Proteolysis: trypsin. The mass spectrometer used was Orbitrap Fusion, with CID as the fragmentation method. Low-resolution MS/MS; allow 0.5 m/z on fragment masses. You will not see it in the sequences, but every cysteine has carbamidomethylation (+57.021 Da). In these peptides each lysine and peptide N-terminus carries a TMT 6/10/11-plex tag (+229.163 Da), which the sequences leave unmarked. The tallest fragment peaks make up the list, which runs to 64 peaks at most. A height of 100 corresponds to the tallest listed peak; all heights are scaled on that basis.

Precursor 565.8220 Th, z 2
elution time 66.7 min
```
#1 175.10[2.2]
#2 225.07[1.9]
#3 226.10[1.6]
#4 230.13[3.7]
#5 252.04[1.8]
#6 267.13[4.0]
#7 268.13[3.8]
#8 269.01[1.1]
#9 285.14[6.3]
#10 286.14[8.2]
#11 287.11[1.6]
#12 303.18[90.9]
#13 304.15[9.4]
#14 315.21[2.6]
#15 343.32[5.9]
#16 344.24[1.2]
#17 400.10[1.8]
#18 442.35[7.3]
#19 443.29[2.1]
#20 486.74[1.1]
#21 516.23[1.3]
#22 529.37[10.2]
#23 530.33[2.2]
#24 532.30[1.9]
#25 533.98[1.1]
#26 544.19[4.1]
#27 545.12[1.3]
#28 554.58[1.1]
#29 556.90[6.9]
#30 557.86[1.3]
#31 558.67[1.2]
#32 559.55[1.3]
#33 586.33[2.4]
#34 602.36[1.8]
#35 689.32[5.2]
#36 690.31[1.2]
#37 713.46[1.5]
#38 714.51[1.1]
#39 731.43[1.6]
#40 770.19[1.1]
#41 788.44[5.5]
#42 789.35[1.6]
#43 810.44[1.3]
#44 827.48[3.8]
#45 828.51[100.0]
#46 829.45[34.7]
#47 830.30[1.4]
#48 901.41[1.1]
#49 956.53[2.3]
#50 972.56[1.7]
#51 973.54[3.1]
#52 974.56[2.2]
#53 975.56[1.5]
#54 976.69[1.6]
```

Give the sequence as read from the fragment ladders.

With m/z 565.8220 and charge 2+, the precursor has a neutral mass of 1129.629 Da.

y ions: C-terminus first, starting mass water plus a proton (19.018):
y1 175.10: +156.08 = R
y2 303.18: +128.08 = Q
y? 689.32: +386.14 = a stretch of undetermined residues
y? 788.44: +99.12 = V
Delta mass, final y ion to intact peptide (MH+): 342.20 = L/I with the terminal +229.16

The b-ion series, read from the N-terminus, with a start of 1.007 (one proton):
b1 343.32: +342.31 = L/I with the terminal +229.16
b2 442.35: +99.03 = V
b3 529.37: +87.02 = S
b? 828.51: +299.14 = possibly L/I + W
b? 956.53: +128.02 = Q
How far from the last b ion to MH+ minus water? 156.10 = R

From these steps alone: LVS(299.14 Da)QR. L = Leu or Ile.

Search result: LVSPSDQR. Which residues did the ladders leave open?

299.14: PSD, 299.112 by calculation
The peptide's calculated mass is 1129.629 Da.

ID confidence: 99%
Marked peaks: y1 175.10, y2 303.18, y6 689.32, y7 788.44, b1 343.32, b2 442.35, b3 529.37, b6 828.51, b7 956.53, y2-18 285.14, y2-17 286.14, a1 315.21, precursor-18^2 556.90, b2 iso1 443.29, b3 iso1 530.33, y6 iso1 690.31, y7 iso1 789.35, b6 iso1 829.45